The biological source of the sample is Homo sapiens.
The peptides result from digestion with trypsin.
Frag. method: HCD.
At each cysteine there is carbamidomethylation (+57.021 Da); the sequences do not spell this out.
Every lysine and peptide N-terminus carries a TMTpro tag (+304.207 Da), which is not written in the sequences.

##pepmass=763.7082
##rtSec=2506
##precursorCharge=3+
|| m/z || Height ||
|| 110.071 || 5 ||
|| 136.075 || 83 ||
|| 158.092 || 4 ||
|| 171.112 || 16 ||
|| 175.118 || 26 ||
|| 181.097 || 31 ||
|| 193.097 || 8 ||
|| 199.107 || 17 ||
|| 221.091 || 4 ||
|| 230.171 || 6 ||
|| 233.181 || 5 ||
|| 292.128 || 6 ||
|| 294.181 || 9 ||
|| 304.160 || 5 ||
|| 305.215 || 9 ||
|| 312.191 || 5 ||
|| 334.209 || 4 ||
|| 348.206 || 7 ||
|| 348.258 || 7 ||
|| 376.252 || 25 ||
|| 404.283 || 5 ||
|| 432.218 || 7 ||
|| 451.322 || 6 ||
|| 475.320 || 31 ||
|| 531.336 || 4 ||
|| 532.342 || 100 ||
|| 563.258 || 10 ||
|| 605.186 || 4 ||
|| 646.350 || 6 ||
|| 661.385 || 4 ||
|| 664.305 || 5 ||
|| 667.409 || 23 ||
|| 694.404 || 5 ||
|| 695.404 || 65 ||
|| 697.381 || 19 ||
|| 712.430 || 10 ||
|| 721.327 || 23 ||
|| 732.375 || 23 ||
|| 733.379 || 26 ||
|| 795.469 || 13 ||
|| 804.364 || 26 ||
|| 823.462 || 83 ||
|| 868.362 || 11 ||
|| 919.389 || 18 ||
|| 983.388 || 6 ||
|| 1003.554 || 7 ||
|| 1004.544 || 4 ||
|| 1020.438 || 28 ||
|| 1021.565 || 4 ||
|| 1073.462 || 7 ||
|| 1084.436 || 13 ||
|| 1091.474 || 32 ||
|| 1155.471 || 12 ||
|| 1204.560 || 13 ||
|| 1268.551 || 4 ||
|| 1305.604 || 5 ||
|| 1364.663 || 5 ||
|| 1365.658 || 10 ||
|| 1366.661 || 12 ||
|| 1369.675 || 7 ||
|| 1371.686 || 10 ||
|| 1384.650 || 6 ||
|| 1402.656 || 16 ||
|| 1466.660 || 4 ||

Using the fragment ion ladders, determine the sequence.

Neutral mass 2288.103 Da (precursor m/z 763.7082, 3+).

y fragments, read from the C-terminus, starting with one water and one proton (19.018):
y1 175.118: +156.100 = R
y2 304.160: +129.042 = E
y3 432.218: +128.058 = Q
y4 563.258: +131.040 = M
y5 664.305: +101.047 = T
y6 721.327: +57.022 = G
y7 868.362: +147.035 = M(+15.99)
y8 983.388: +115.026 = D
y9 1084.436: +101.048 = T
y10 1155.471: +71.035 = A
y11 1268.551: +113.080 = L/I
y13 1466.660: +198.109 = a gap that may be P + T (this step gives no order)
Gap between the last y ion and the whole peptide (MH+): 822.45 = residues not identified by this step

b series, read from the N-terminus, beginning at a proton (1.007):
b1 376.252: +375.245 = A with the terminal +304.21
b2 475.320: +99.068 = V
b3 532.342: +57.022 = G
b4 695.404: +163.062 = Y
b5 823.462: +128.058 = Q
b7 1021.565: +198.103 = a gap that may be P + T (this step gives no order)

Result: AVGYQ<gap 198.103>LATDM[Oxidation]GTMQER, incomplete where a mass is shown. L is written for L/I.

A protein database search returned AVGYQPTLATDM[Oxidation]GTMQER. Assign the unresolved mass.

PT weighs 198.100, for the gap of 198.103.
The peptide's calculated mass is 2288.110 Da.

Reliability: 99%
Fragment ions: 175.118 [y1 +R] | 304.160 [y2 +E] | 432.218 [y3 +Q] | 563.258 [y4 +M] | 664.305 [y5 +T] | 721.327 [y6 +G] | 868.362 [y7 +M[Oxidation]] | 983.388 [y8 +D] | 1084.436 [y9 +T] | 1155.471 [y10 +A] | 1268.551 [y11 +L] | 1466.660 [y13 +PT] | 376.252 [b1 +A] | 475.320 [b2 +V] | 532.342 [b3 +G] | 695.404 [b4 +Y] | 823.462 [b5 +Q] | 1021.565 [b7 +PT] | 158.092 [y1-NH3] | 804.364 [y7-CH4SO] | 919.389 [y8-CH4SO] | 1020.438 [y9-CH4SO] | 1091.474 [y10-CH4SO] | 1204.560 [y11-CH4SO] | 1305.604 [y12-CH4SO] | 1402.656 [y13-CH4SO] | 1003.554 [b7-H2O] | 1004.544 [b7-NH3] | 348.258 [a1] | 667.409 [a4] | 795.469 [a5] | 171.112 [int(PT-CO)] | 181.097 [int(PT-H2O)] | 193.097 [int(GY-CO)] | 199.107 [int(PT)] | 221.091 [int(GY)] | 292.128 [int(YQ)] | 294.181 [int(PTL-H2O)] | 312.191 [int(PTL)] | 136.075 [Y immonium] | 305.215 [intact tag]